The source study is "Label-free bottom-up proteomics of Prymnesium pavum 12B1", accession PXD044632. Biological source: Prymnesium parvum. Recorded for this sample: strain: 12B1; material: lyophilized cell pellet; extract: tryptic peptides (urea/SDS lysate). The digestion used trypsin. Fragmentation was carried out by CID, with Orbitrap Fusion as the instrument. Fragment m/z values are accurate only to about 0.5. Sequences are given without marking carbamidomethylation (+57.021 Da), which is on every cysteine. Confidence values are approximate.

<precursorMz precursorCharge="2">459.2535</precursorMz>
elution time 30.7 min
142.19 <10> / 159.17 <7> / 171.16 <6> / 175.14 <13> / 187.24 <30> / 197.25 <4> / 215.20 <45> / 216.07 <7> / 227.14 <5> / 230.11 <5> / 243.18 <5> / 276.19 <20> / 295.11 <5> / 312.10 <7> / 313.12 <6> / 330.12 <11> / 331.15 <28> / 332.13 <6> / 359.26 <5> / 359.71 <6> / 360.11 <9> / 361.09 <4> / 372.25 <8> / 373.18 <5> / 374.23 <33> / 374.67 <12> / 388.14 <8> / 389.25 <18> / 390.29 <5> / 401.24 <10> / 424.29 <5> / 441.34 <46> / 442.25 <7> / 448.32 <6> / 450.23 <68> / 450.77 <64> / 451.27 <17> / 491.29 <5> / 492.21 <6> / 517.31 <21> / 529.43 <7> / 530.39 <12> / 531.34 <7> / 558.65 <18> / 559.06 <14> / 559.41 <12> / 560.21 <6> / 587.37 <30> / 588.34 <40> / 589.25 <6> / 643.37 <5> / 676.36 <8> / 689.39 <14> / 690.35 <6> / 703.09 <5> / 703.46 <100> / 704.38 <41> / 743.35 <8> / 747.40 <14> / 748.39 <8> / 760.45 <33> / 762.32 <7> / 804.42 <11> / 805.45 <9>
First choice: LTDAQLTR
Certainty: very high
Modified residues: none
Theoretical neutral mass: 916.4978 Da
Share of listed intensity explained: 46%
Bond coverage: 7 of 7
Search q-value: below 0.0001
From protein: DUF2470 domain-containing protein (AB1Y20_018802, A0AB34JSR0)
Location: 64-71
Organism: Prymnesium parvum
Order not fixed by the main ion series: none
Explained peaks:
ion	m/z
y1	175.14
y2	276.19
y3	389.25
y4	517.31
y5	588.34
y6	703.46
y7	804.42
b2	215.20
b3	330.12
b4	401.24
b7	743.35
y3-17	372.25
b2-18	197.25
b3-18	312.10
a2	187.24
precursor-18^2+	450.23
y3 M+1	390.29
y5 M+1	589.25
y6 M+1	704.38